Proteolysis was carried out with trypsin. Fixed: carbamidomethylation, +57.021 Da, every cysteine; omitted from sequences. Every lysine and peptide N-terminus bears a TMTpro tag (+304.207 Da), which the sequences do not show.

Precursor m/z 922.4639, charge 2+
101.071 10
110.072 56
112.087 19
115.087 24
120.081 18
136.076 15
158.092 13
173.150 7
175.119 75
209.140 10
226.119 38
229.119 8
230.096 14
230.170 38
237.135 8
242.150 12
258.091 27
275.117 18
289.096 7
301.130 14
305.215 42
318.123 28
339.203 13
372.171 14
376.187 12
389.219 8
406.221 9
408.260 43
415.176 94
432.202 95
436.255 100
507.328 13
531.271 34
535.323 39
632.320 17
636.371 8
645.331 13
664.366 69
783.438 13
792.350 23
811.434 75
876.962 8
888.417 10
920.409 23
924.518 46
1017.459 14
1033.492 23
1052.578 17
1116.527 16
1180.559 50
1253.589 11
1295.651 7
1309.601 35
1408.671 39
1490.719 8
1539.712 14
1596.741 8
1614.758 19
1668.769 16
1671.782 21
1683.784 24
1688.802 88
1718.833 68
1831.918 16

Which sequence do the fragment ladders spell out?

Precursor m/z = 922.4639, charge = 2+, neutral mass = 1842.913 Da.

Take water plus a proton (19.018) as the start and read the y series from the C-terminus:
y1 175.119: +156.101 = R
y3 432.202: +257.083 = possibly C(+57.02) + P, or E + Q (order not shown)
y4 531.271: +99.069 = V
y5 632.320: +101.049 = T
y6 792.350: +160.030 = C(+57.02)
y7 920.409: +128.059 = Q
y8 1033.492: +113.083 = L/I
y9 1180.559: +147.067 = F
y10 1309.601: +129.042 = E
y11 1408.671: +99.070 = V
Step from the last y ion to MH+: 435.25 = M with the terminal +304.21

b ions in order from the N-terminus, measured from a proton (1.007):
b1 436.255: +435.248 = M with the terminal +304.21
b2 535.323: +99.068 = V
b3 664.366: +129.043 = E
b4 811.434: +147.068 = F
b5 924.518: +113.084 = L/I
b6 1052.578: +128.060 = Q

So far the sequence reads MVEFLQCTV<gap 257.083>R, with masses in place of the unread parts. I and L are not distinguished.

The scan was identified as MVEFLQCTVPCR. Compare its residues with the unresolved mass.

257.083 = PC[Carbamidomethyl] (calculated 257.083)
Its calculated mass is 1842.912 Da, and the precursor gives 1842.913.

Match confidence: 99%
Fragment ions: 175.119 (y1+), 432.202 (y3+), 531.271 (y4+), 632.320 (y5+), 792.350 (y6+), 920.409 (y7+), 1033.492 (y8+), 1180.559 (y9+), 1309.601 (y10+), 1408.671 (y11+), 436.255 (b1+), 535.323 (b2+), 664.366 (b3+), 811.434 (b4+), 924.518 (b5+), 1052.578 (b6+), 158.092 (y1-NH3+), 318.123 (y2-NH3+), 415.176 (y3-NH3+), 1295.651 (b8-H2O+), 408.260 (a1+), 507.328 (a2+), 636.371 (a3+), 783.438 (a4+), 229.119 (internal-VE), 230.096 (internal-PC-CO), 242.150 (internal-LQ), 258.091 (internal-PC), 289.096 (internal-QC), 376.187 (internal-VEF), 389.219 (internal-FLQ), 101.071 (imm(Q)), 112.087 (imm(R-NH3)), 120.081 (imm(F)), 305.215 (whole tag)